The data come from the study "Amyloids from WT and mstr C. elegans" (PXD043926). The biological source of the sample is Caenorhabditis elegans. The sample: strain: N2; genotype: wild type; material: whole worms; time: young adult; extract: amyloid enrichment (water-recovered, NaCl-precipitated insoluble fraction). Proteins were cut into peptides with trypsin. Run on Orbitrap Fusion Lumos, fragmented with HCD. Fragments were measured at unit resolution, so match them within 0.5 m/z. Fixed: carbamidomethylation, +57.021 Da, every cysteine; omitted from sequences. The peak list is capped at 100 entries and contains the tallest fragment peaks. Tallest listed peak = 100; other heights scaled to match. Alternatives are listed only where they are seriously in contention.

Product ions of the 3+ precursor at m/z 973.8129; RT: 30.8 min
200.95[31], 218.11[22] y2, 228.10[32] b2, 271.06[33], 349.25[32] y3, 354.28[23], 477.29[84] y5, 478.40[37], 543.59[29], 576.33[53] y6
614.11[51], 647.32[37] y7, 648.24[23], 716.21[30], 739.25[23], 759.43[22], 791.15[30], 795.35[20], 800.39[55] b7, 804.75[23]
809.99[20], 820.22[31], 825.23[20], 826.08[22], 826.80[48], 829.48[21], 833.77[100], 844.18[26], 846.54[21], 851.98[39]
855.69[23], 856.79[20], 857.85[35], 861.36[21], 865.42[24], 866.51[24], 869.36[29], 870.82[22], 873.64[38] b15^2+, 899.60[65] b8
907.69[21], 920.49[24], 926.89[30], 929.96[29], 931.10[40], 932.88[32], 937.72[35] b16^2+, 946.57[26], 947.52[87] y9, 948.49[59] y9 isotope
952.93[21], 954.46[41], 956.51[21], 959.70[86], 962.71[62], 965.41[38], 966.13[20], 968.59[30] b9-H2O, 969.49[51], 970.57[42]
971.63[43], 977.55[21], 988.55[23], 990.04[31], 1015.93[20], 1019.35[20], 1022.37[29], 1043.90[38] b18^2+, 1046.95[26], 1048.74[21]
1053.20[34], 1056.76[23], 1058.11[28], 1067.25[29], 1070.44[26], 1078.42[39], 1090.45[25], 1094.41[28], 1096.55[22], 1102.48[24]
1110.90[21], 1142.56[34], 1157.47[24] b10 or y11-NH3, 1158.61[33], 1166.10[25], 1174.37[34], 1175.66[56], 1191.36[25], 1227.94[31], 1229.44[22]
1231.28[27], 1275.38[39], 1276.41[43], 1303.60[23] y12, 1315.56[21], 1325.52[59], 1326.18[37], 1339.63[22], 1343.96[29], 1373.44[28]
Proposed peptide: VKVGTEWVSK(+43.01)GQNCEQVNWAVGAMAK (more likely than not, 80%)
Neutral mass: 2918.417 Da